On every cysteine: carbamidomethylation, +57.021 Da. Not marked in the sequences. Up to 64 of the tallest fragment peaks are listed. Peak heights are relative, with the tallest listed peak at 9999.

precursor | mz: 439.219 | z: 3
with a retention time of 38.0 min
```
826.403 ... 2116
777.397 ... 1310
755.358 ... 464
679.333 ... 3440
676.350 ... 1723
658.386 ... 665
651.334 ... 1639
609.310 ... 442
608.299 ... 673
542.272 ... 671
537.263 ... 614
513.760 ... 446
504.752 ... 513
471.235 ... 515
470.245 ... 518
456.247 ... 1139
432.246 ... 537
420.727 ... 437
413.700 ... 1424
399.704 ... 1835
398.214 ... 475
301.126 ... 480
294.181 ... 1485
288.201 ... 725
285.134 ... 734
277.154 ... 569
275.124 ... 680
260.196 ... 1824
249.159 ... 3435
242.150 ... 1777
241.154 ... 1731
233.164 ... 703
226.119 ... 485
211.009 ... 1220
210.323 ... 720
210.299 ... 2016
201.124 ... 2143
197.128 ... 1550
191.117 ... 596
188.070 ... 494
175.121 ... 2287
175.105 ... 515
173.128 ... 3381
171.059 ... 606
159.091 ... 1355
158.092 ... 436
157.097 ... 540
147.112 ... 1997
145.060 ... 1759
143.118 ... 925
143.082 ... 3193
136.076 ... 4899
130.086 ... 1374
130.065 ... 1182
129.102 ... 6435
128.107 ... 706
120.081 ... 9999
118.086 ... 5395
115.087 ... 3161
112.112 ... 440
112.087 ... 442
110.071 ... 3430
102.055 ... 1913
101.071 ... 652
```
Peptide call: AAVYHHFISDGV
Probability correct: 99%
Modified residues: none; Formula: C61H86N16O17; Calculated mass: 1314.6357 Da; Intensity explained: 51%; Backbone bonds with an ion: 9 of 11; Measured neutral mass: 1314.635 Da; Residues whose order the peaks leave open: Y4-H5
Ion assignments:
110.071 imm. H
115.087 a2
118.086 y1
120.081 imm. F
136.076 imm. Y
143.082 b2
157.097 y2-H2O
173.128 internal-IS-CO
175.105 y2
201.124 internal-IS
242.150 b3
275.124 internal-HH
285.134 internal-HF
301.126 internal-YH
413.700 b7++
470.245 b8++
471.235 internal-AVYH
504.752 b9-H2O++
513.760 b9++
542.272 b5
651.334 a6
679.333 b6
826.403 b7

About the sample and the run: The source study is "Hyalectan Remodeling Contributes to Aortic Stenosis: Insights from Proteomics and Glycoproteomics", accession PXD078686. Species sampled: Homo sapiens. Human aortic valve leaflets from heart transplant donors (controls) and from patients with calcific aortic valve disease, the latter split into noncalcified and calcified regions, were profiled by extracellular matrix proteomics to study hyalectan remodelling. This dataset holds the guanidine hydrochloride (core matrisome) extracts. Sample details: material: aortic valve leaflet; extract: 4 M guanidine hydrochloride extract (core matrisome), deglycosylated. Protein cleavage by trypsin. Acquisition: HCD on Q Exactive HF.